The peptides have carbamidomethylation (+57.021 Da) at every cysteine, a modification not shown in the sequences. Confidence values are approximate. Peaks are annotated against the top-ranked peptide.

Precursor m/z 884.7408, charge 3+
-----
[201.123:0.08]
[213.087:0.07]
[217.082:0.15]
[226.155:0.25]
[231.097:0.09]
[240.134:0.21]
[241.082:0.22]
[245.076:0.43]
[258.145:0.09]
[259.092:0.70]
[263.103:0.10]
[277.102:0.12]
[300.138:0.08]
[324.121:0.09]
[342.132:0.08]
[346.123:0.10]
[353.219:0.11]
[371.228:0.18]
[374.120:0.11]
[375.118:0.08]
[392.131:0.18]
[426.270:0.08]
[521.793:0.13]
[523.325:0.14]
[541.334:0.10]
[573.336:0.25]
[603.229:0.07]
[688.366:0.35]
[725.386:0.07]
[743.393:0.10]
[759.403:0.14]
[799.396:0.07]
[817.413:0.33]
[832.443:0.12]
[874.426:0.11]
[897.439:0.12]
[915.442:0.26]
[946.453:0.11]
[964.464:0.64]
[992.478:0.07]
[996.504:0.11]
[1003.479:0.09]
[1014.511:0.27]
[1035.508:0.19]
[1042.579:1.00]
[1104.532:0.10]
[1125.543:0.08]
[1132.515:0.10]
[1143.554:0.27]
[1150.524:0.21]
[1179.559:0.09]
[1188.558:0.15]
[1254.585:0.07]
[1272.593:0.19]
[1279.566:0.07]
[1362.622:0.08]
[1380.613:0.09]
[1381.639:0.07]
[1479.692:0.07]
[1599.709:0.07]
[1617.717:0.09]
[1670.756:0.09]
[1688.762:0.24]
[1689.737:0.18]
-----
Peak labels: 277.102: y2 | 392.131: y3 | 964.464: y8 | 1035.508: y9 | 1150.524: y10 | 1279.566: y11 | 1380.613: y12 | 258.145: b2 | 371.228: b3 | 541.334: b5 | 743.393: b7 | 915.442: b9 | 1014.511: b10 | 1143.554: b11 | 1272.593: b12 | 1617.717: b15 | 1688.762: b16 | 1188.558: b22++ | 259.092: y2-H2O | 374.120: y3-H2O | 946.453: y8-H2O | 1132.515: y10-H2O | 1362.622: y12-H2O | 240.134: b2-H2O | 353.219: b3-H2O | 523.325: b5-H2O | 725.386: b7-H2O | 897.439: b9-H2O | 996.504: b10-H2O | 1125.543: b11-H2O | 1254.585: b12-H2O | 1599.709: b15-H2O | 1670.756: b16-H2O | 1179.559: b22-H2O++ | 201.123: IS internal | 213.087: ET-H2O internal | 217.082: ED-CO internal | 226.155: PK internal | 231.097: ET internal | 245.076: ED internal | 263.103: FD internal | 346.123: TED internal | 375.118: SDGD internal | 426.270: PKSL internal | 573.336: PKSLF internal | 688.366: PKSLFD internal
Proposed peptide: EKLGISDGDVEETEDAPKSLFDEE (very strong)
Formula: C112H174N26O48; Monoisotopic mass: 2651.1974 Da; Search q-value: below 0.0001; Stretches of unproven order: E1-K2, G4-I5, S6-D7, G8-D9, P17-F21

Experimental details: The sample was taken from Staphylococcus aureus. The study examines how the atypical small RNA RsaC of Staphylococcus aureus controls the oxidative stress response, manganese import and nutritional immunity. Label-free proteomics compared cytoplasmic proteins of tested strains grown for 6 h in BHI or in manganese-depleted (chelex-treated) BHI with or without added MnCl2. Conditions of this sample: material: cytoplasmic proteins; method: label-free nanoLC-MS/MS. Proteins were digested with trypsin.